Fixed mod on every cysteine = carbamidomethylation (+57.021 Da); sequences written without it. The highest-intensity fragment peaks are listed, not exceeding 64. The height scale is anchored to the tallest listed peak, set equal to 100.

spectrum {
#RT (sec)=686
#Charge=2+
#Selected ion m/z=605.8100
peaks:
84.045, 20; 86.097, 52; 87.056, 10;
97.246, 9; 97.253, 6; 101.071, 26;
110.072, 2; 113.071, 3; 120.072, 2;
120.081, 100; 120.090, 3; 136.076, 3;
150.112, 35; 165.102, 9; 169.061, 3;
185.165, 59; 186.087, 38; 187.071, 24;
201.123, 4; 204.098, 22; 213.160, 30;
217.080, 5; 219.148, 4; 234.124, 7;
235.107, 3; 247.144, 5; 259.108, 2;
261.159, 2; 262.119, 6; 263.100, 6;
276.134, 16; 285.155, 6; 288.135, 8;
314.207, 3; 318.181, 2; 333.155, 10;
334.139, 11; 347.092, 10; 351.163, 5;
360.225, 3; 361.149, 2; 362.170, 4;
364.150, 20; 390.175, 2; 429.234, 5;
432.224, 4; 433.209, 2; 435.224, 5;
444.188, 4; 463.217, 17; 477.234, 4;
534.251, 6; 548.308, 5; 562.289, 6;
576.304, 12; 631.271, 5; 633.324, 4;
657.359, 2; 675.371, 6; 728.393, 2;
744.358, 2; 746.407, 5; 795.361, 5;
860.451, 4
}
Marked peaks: {"120.081": "imm F", "185.165": "a2", "86.097": "imm L/I", "186.087": "y2-H2O", "213.160": "b2", "101.071": "imm Q", "187.071": "y2-NH3", "204.098": "y2", "364.150": "internal TDF", "84.045": "imm Q-NH3", "463.217": "internal VTDF", "276.134": "internal FQ", "576.304": "b5", "334.139": "y3-NH3", "333.155": "y3-H2O", "87.056": "imm N", "234.124": "internal NF-CO", "263.100": "internal DF", "262.119": "internal NF", "675.371": "b6", "285.155": "internal VAN", "429.234": "b4", "247.144": "internal FV", "351.163": "y3", "217.080": "internal TD", "548.308": "a5", "746.407": "b7", "362.170": "internal DFV", "432.224": "internal FVAN", "201.123": "internal VT", "219.148": "internal FV-CO", "860.451": "b8", "314.207": "b3", "235.107": "internal DF-CO", "390.175": "internal NFQ", "318.181": "internal FVA", "728.393": "b7-H2O", "657.359": "b6-H2O", "433.209": "internal DFVA"}
Peptide call: IVTDFVANFQG
Confidence in the match: firm
Modifications: none | Elemental formula: C56H83N13O17 | Theoretical neutral mass: 1209.6030 Da | Mass error: +2.0 ppm | Backbone bonds with an ion: 8 of 10 | Neutral mass: 1209.605 Da

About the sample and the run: Protein digestion was performed with trypsin. Instrument used: Q Exactive HF.